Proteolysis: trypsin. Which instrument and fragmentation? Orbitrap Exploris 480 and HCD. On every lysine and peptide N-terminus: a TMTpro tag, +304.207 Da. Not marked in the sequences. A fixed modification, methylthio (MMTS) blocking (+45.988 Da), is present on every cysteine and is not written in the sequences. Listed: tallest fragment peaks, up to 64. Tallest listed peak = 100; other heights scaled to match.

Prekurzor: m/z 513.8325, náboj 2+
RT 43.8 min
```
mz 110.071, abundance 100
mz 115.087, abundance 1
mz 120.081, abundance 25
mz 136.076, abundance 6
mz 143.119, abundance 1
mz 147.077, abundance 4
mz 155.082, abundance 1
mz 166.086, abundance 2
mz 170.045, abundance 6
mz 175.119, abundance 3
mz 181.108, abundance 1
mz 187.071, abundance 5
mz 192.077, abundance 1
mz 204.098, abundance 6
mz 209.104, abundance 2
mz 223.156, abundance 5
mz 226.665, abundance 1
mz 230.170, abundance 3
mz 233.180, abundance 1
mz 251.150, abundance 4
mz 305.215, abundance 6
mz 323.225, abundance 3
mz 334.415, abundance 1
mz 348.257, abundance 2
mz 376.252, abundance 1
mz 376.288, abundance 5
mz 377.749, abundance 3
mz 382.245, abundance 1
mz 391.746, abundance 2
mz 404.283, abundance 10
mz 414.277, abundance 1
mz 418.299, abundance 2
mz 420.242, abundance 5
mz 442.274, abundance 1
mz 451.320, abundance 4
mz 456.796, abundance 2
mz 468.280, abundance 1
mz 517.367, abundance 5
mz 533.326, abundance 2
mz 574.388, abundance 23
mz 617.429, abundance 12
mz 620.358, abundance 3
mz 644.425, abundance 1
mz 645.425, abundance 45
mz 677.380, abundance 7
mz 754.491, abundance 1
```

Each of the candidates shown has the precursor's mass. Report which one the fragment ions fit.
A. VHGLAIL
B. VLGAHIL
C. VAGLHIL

B
Compare the matched b and y ions: 2 for A, 6 for B and 4 for C.

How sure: strong
Fragment assignments: 110.071 (imm. H), 181.108 (AH-CO internal), 209.104 (AH internal), 223.156 (HI-CO internal), 251.150 (HI internal), 305.215 (intact tag), 376.288 (a1+), 382.245 (y3+), 391.746 (b5++), 404.283 (b1+), 517.367 (b2+), 574.388 (b3+), 617.429 (a4+), 645.425 (b4+)